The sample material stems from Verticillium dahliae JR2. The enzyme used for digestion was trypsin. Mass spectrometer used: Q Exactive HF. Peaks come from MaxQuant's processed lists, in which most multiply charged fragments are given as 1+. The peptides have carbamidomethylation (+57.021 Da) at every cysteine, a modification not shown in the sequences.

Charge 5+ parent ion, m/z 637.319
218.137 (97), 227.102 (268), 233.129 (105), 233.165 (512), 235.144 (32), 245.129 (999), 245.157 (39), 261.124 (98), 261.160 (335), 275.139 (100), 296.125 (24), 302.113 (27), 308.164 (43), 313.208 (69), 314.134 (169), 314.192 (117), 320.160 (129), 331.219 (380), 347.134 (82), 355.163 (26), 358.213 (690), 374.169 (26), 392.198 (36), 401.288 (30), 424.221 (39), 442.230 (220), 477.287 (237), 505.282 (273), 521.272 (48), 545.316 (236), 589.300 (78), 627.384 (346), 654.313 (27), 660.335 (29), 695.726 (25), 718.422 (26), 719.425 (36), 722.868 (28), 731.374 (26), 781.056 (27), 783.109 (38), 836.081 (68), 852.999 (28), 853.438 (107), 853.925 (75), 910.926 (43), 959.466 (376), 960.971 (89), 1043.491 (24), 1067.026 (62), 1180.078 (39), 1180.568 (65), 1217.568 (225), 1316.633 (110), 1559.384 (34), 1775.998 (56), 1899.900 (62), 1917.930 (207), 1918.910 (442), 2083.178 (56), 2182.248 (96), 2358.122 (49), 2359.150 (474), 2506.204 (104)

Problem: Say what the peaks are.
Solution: 331.219 y2+ +RR, 545.316 y4+ +VD, 660.335 y5+ +D, 1217.568 y9+, 1316.633 y10+ +V, 722.868 y11++ +K, 853.438 y13++ +FN, 910.926 y14++ +D, 1917.930 y15+ +P, 959.466 y15++, 1067.026 y17++ +SK, 2359.150 y19+ +PE, 1180.078 y19++, 2506.204 y20+ +F, 836.081 y20+++, 320.160 b3+ +GVY, 313.208 y2-H2O+, 314.192 y2-NH3+, 1899.900 y15-H2O+, 296.125 int. PES-H2O, 314.134 int. PES, 358.213 int. PFL, 374.169 int. FPE, 442.230 int. PESK, 505.282 int. PFLF, 654.313 int. PESKPD, 731.374 int. PFLFPE

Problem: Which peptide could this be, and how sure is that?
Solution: GVYPFLFPESKPDFNKVNWQEDVDRR
ID confidence: 99%

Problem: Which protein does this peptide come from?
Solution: Pyruvate kinase (BJF96_g1219, A0A2J8CF38), residues 451 to 476.

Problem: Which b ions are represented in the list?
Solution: b3.

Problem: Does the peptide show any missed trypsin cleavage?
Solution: The sequence shows 2: after K16 and R25.

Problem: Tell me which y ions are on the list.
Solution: y2, y4, y5, y9, y10, y11, y13, y14, y15, y17, y19 and y20.